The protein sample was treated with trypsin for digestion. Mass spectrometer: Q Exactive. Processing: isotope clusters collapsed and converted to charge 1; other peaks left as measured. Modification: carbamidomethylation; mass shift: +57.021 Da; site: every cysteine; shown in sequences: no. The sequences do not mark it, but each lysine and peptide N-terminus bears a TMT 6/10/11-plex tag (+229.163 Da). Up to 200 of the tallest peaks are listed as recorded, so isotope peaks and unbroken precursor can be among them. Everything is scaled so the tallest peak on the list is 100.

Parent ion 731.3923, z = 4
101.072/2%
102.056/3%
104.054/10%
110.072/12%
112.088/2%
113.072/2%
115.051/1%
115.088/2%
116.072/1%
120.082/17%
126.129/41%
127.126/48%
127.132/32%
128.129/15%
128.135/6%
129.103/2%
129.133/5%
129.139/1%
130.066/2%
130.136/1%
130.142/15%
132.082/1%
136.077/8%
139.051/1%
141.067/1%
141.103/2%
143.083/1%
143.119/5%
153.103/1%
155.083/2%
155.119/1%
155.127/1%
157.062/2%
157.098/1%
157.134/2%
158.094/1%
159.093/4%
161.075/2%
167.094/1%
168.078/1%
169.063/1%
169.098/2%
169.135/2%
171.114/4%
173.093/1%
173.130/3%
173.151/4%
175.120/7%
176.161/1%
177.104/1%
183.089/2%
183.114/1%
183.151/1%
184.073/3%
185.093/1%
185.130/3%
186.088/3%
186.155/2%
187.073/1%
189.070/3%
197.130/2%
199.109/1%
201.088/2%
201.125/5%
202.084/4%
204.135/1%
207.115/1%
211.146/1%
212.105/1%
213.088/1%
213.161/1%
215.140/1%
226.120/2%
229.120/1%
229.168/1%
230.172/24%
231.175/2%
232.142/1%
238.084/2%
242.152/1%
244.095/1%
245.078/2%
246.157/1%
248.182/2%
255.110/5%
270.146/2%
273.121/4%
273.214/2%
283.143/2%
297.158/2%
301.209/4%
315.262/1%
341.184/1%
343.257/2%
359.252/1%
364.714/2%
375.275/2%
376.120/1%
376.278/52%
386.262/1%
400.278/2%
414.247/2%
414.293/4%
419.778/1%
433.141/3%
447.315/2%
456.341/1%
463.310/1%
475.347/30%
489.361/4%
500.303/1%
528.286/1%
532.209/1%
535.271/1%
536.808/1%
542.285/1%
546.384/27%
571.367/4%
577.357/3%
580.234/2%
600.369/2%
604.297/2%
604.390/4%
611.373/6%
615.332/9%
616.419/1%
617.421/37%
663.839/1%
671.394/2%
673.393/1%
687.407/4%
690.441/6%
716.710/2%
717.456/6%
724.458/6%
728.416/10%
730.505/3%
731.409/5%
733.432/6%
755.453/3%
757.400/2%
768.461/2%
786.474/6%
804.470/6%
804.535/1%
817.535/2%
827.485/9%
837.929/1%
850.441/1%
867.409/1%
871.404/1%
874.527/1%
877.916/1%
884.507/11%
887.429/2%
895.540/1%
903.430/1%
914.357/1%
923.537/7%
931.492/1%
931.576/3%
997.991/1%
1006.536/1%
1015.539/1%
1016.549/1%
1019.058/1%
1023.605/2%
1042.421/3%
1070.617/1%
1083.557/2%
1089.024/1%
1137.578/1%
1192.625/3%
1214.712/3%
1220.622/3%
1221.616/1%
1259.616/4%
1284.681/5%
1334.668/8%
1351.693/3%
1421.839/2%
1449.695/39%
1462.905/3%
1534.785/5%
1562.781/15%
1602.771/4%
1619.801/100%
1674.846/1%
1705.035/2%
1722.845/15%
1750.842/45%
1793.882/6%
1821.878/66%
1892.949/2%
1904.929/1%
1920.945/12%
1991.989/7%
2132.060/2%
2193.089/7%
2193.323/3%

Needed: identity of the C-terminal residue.
Lysine (K)

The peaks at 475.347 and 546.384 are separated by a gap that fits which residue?
Delta = 71.037; match: alanine (A) (residue mass 71.037).

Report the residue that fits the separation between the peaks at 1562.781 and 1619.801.
Gap 57.020: glycine (G), residue mass 57.021.

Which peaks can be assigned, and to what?
376.278 [y1 +K]; 475.347 [y2 +V]; 546.384 [y3 +A]; 617.421 [y4 +A]; 817.535 [y6 +SL]; 931.576 [y7 +N]; 301.209 [b1 +A]; 414.293 [b2 +I]; 600.369 [b3 +W]; 687.407 [b4 +S]; 786.474 [b5 +V]; 923.537 [b6 +H]; 1083.557 [b7 +C]; 542.285 [b7(2+)]; 1220.622 [b8 +H]; 1334.668 [b9 +N]; 1449.695 [b10 +D]; 1562.781 [b11 +L]; 1619.801 [b12 +G]; 1750.842 [b13 +M]; 1821.878 [b14 +A]; 1920.945 [b15 +V]; 1991.989 [b16 +A]; 359.252 [y1-17]; 768.461 [b5-18]; 1602.771 [b12-17]; 867.409 [b13-17(2+)]; 273.214 [a1]; 895.540 [a6]; 1192.625 [a8]; 1534.785 [a11]; 1722.845 [a13]; 1793.882 [a14]; 1892.949 [a15]; 115.088 [internal-AA-28]; 143.083 [internal-AA]; 143.119 [internal-LG-28]; 157.134 [internal-LA-28]; 158.094 [internal-AN-28]; 161.075 [internal-GM-28]; 171.114 [internal-LG]; 173.130 [internal-SL-28]; 183.114 [internal-SL-18]; 184.073 [internal-NS-18]; 185.130 [internal-LA]; 186.088 [internal-AN]; 189.070 [internal-GM]; 201.125 [internal-SL]; 202.084 [internal-NS]; 229.120 [internal-DL]; 242.152 [internal-AVA]; 255.110 [internal-ANS-18]; 273.121 [internal-ANS]; 104.054 [M immonium]; 110.072 [H immonium]; 159.093 [W immonium]; 230.172 [whole tag]; 126.129 [tag reporter]; 127.126 [tag reporter]; 127.132 [tag reporter]; 128.129 [tag reporter]; 128.135 [tag reporter]; 129.133 [tag reporter]; 129.139 [tag reporter]; 130.136 [tag reporter]; 130.142 [tag reporter]; 231.175 [whole tag isotope]; 1221.616 [b8 isotope]

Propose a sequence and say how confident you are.
1. AIWSVHCHNDLGMAVANSLAAVK: 0.99